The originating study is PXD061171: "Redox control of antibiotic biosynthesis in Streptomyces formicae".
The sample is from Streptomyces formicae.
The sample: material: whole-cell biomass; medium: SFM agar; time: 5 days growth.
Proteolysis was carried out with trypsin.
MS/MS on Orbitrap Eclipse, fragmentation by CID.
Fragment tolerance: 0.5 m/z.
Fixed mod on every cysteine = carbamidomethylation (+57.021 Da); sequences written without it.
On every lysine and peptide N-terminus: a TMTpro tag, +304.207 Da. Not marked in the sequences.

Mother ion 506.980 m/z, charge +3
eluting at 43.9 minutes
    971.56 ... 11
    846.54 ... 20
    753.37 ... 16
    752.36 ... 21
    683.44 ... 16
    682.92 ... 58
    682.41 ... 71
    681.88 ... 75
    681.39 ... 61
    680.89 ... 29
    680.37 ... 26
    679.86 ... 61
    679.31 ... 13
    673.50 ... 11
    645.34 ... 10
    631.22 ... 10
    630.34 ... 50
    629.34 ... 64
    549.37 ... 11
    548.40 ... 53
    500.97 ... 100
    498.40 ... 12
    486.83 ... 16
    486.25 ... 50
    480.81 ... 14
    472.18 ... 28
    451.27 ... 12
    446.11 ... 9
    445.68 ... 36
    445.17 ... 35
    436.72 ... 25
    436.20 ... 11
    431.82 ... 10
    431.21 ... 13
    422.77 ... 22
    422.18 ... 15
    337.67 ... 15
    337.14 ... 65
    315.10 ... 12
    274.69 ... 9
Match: RPDAQVPK
Probability correct: 98%
Calculated mass: 1517.9175 Da; Explained intensity: 37%; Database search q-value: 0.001; Observed mass: 1517.918 Da; Residues the ladder does not order: R1-D3, A4-Q5
Fragment matches: {"274.69": "y2++", "337.14": "b3++", "436.72": "b5++", "451.27": "y1+", "486.25": "b6++", "500.97": "parent-H2O+++", "548.40": "y2+", "549.37": "y2+ isotope", "629.34": "y3-H2O+", "645.34": "a3+", "673.50": "b3+", "846.54": "y5+", "971.56": "b6+"}